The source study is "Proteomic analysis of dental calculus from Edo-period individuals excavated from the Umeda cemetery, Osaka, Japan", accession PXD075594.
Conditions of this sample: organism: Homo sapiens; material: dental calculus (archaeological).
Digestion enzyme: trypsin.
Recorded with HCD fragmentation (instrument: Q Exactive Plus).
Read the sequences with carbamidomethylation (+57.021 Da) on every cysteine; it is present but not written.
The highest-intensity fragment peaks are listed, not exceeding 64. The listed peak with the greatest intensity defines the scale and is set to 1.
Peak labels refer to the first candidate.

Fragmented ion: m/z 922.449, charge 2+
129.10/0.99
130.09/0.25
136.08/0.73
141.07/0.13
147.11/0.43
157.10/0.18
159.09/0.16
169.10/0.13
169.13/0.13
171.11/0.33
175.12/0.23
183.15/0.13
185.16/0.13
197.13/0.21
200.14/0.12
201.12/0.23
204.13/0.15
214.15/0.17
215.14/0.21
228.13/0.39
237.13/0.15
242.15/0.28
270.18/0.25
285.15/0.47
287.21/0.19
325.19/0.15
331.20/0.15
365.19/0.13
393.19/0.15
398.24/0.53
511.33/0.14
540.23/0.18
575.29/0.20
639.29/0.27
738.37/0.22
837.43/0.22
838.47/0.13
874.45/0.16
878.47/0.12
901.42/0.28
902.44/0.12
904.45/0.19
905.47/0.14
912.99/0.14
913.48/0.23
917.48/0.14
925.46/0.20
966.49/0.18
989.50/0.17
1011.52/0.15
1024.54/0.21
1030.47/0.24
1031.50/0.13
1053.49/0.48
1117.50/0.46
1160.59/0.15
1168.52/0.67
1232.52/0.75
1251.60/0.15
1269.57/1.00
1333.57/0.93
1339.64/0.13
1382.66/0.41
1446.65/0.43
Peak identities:
175.12 → y1+
393.19 → y3+
540.23 → y4+
639.29 → y5+
738.37 → y6+
901.42 → y7+
1030.47 → y8+
1117.50 → y9+
1232.52 → y10+
1333.57 → y11+
1446.65 → y12+
171.11 → b2+
270.18 → b3+
398.24 → b4+
511.33 → b5+
575.29 → y5-CH4SO+
837.43 → y7-CH4SO+
1053.49 → y9-CH4SO+
1168.52 → y10-CH4SO+
1269.57 → y11-CH4SO+
1382.66 → y12-CH4SO+
925.46 → b9-H2O+
285.15 → internal GVQ
136.08 → Imm-Y
Best hit: IGVQLTDSEYVVM[Oxidation]SMR, favoured, 80%; alternatively LGVQLTDSEYVVM[Oxidation]SMR, outside chance, 15%
Leucine and isoleucine cannot be told apart here.